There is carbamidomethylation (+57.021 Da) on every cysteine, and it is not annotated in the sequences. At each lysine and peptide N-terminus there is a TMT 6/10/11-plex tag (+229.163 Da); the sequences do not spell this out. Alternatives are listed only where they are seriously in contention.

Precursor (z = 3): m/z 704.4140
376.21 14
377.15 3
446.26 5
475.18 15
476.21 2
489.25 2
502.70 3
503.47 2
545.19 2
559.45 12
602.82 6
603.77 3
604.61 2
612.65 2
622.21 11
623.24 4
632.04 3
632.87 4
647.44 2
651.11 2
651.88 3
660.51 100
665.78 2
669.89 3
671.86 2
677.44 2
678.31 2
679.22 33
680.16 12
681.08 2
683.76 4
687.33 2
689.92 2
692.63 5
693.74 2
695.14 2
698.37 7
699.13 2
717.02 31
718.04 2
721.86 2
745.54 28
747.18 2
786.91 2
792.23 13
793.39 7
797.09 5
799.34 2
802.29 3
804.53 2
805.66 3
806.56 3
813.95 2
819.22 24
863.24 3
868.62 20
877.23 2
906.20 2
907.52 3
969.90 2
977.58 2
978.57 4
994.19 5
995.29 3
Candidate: RQFTELLSDIGFVK
Match confidence: confident, 99%
PTMs: only the fixed ones | Monoisotopic mass: 2110.2192 Da | Precursor error: +0.4 ppm | Share of listed intensity explained: 72% | Backbone bonds with an ion: 7 of 13 | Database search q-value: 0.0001 | Organism: Mus musculus
What each peak is: y1 376.21 | y2 475.18 | y3 622.21 | y4 679.22 | y5 792.23 | y12^2 799.34 | b7^2 559.45 | b9^2 660.51 | b10^2 717.02 | b11^2 745.54 | b12^2 819.22 | b13^2 868.62 | y1 M+1 377.15 | y2 M+1 476.21 | y3 M+1 623.24 | y4 M+1 680.16 | y5 M+1 793.39

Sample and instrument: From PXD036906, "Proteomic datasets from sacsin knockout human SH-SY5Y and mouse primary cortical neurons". This sample is of Mus musculus origin. Enzyme: trypsin. Dissociation method: CID. MS2 resolution: low (0.5 m/z tolerance).